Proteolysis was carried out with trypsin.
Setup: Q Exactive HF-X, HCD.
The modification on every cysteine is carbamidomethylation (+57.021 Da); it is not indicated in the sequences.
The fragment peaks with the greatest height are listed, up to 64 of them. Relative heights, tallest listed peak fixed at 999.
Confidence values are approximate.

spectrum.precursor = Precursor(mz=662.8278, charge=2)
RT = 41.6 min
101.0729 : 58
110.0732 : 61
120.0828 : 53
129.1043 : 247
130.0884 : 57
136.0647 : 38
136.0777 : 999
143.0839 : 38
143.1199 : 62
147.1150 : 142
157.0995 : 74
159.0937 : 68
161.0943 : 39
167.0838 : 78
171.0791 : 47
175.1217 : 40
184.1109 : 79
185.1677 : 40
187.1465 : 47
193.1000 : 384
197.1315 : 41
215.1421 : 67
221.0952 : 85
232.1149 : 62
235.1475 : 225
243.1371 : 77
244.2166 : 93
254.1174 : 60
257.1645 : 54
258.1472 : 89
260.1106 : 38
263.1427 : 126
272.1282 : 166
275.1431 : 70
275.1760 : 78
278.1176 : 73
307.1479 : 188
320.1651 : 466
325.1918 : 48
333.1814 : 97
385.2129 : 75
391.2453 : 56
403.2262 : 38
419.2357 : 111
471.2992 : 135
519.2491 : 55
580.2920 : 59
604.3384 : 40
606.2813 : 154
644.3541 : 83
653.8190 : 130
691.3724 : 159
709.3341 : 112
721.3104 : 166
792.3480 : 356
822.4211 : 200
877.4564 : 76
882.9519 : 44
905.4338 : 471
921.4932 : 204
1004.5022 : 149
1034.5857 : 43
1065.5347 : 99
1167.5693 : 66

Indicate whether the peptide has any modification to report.
No modifications to list.

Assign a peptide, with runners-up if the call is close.
QMSTWSTDLQK
Match confidence: 0.90

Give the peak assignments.
129.10 y1-H2O, 721.31 b6, 691.37 y6, 147.12 y1, 653.82 precursor-H2O²⁺, 1065.53 y9, 258.15 y2-NH3, 275.18 y2, 877.46 y7, 159.09 immonium W, 232.11 a2, 101.07 a1, 130.09 y1-NH3, 257.16 y2-H2O, 604.34 y5, 260.11 b2
Probably mixed in: STTIVLEQNYR, charge 2, m/z 662.36; its peaks: 175.12 y1, 403.23 b4, 580.29 y4, 709.33 y5, 822.42 y6, 921.49 y7, 1034.59 y8